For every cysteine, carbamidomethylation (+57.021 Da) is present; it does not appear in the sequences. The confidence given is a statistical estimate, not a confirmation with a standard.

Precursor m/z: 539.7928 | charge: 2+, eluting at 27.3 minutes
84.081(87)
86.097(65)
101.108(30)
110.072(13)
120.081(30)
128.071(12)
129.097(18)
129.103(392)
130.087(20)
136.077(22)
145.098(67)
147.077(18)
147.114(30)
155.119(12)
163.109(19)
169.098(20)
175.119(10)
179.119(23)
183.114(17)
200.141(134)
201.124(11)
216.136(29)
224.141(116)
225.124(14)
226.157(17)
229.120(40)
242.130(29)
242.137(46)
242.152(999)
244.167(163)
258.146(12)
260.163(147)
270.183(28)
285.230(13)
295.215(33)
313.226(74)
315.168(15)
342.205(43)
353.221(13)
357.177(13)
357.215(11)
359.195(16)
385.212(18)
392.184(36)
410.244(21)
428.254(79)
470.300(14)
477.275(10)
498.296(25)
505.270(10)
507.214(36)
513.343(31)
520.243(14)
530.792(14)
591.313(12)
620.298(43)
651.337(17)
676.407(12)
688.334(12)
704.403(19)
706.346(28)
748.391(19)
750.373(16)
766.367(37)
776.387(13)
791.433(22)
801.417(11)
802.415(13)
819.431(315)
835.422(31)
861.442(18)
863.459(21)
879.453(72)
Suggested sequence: AKIDLYDP(+15.99)K
Posterior probability: 75%
Other possibilities: something unlisted (prob. 25%)
Peak identities: 147.114 = y1 | 260.163 = y2 | 651.337 = y5 | 766.367 = y6 | 879.453 = y7 | 200.141 = b2 | 313.226 = b3 | 428.254 = b4 | 704.403 = b6 | 819.431 = b7 | 129.103 = y1-H2O | 130.087 = y1-NH3 | 242.152 = y2-H2O | 357.177 = y3-H2O | 520.243 = y4-H2O | 861.442 = y7-H2O | 183.114 = b2-NH3 | 295.215 = b3-H2O | 410.244 = b4-H2O | 801.417 = b7-H2O | 285.230 = a3 | 676.407 = a6 | 791.433 = a7 | 530.792 = precursor-H2O^2 | 342.205 = int(IDL) | 357.215 = int(KID) | 392.184 = int(DLY) | 470.300 = int(KIDL) | 505.270 = int(IDLY) | 507.214 = int(DLYD) | 84.081 = imm. K-NH3 | 86.097 = imm. L/I | 101.108 = imm. K | 136.077 = imm. Y

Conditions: Material from Prevotella intermedia ATCC 25611 = DSM 20706 was analysed. Experimental condition: strain: ATCC 25611. Proteins were subjected to digestion with trypsin. The experiment used Orbitrap Fusion Lumos as its mass spectrometer.